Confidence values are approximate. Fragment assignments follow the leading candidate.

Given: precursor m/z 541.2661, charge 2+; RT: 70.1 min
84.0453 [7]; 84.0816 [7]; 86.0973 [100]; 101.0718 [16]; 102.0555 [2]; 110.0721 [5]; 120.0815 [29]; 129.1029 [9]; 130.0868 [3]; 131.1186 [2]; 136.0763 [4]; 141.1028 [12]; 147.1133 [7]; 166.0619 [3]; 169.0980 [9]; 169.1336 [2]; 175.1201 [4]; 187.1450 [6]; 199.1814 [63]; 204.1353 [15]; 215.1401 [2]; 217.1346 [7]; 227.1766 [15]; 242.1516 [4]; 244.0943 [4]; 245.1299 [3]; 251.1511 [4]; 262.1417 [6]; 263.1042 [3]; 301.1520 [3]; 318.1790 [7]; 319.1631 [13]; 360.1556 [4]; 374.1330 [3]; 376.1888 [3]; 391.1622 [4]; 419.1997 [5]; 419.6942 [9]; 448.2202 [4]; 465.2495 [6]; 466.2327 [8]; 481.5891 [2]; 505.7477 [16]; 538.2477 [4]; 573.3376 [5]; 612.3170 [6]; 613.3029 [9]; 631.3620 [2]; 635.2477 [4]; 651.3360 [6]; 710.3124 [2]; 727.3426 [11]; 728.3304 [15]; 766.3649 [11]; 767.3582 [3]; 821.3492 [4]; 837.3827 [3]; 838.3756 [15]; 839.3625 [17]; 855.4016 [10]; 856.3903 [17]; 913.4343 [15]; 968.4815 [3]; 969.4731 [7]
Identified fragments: y1 +K 147.1133 | y2 +N[+0.9840] 262.1417 | y4 +FE 538.2477 | y5 +L 651.3360 | y6 +D 766.3649 | y7 +F 913.4343 | y8 2+ +P 505.7477 | b2 +AP 169.0980 | y1-H2O 129.1029 | y1-NH3 130.0868 | y7-H2O 2+ 448.2202 | a2 141.1028 | PFD internal 360.1556 | FDL internal 376.1888 | imm(E-H2O) 84.0453 | imm(K-NH3) 84.0816 | imm(L/I) 86.0973 | imm(E) 102.0555 | imm(F) 120.0815
Candidate: APFDLFEN[+0.9840]K 99%
Precursor mass error: +4.5 ppm; Matched intensity: 41%; Bonds covered: 7 of 8; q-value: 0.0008; Measured neutral mass: 1080.518 Da; Residues the ladder does not order: F6-E7

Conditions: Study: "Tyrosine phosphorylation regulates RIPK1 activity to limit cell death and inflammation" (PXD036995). Source species: Homo sapiens. The sample: strain: HEK293T; material: cells; genotype: overexpression of Flag-tagged human RIPK1; treatment: anti-Flag pull-down of Flag-RIPK1; extract: anti-Flag immunoprecipitate, in-gel tryptic digest. Enzymatic digestion was performed using trypsin. Spectra from Orbitrap Fusion, fragmentation method HCD.